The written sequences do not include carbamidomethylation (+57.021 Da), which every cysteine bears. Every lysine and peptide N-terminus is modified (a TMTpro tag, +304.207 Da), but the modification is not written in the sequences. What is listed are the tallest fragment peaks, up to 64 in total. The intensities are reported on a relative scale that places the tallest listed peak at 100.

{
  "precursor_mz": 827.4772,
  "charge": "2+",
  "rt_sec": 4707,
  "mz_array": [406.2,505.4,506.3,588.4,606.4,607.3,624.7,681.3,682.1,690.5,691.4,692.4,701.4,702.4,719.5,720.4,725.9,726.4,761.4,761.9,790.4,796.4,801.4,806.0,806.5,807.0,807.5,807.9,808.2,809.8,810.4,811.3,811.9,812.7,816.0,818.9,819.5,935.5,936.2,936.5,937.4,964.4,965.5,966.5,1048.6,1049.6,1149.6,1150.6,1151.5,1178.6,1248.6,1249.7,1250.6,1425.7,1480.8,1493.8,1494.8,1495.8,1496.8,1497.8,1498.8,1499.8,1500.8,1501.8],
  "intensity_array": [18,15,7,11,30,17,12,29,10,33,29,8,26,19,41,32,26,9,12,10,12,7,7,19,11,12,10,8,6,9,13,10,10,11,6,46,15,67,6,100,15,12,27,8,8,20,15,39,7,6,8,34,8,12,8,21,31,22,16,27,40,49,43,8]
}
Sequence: TVTIPSGSTLAFR
Match probability: 0.99
Modifications: only the fixed ones; Chemical formula: C68[13C]7H125N17[15N]2O22; Precursor error: -1.4 ppm; Matched intensity: 23%; Cleavages seen: 4 of 12; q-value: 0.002; Stretches of unproven order: P5-R13
Marked peaks:
- b1, 406.2
- b2, 505.4
- b3-H2O, 588.4
- b3, 606.4
- b4-H2O, 701.4
- b4, 719.5
- parent-H2O 2+, 818.9
- y9, 935.5
- y10, 1048.6
- y11, 1149.6
- y12, 1248.6

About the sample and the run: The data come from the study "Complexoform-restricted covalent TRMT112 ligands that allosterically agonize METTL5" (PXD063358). Material from Homo sapiens was analysed. Chemical proteomic (activity-based protein profiling) study of bicyclopyrrolidine acrylamide stereoprobes to find proteins they engage stereoselectively in human cancer cells, leading to a TRMT112 ligand that acts only in the METTL5 complex. These runs are fractions of one TMT multiplex from protein-directed ABPP in Ramos cells pretreated with non-alkyne competitors or DMSO and then with stereomatched alkyne probes. The sample: strain: Ramos; material: cells; extract: streptavidin enrichment of probe-labelled proteins (protein-directed ABPP); method: TMT multiplex, MS3, Orbitrap; multiplexed conditions: DMSO or competitors FWG-1A, FWG-1B, FWG-2A, FWG-2B (50 µM, 3 h) followed by alkyne probes FWG-3A, FWG-3B, FWG-4A, FWG-4B (10 µM, 1 h); fraction: 09. Enzyme used for proteolysis: trypsin. Fragmentation used: CID. Expect fragment mass errors of up to 0.5 m/z.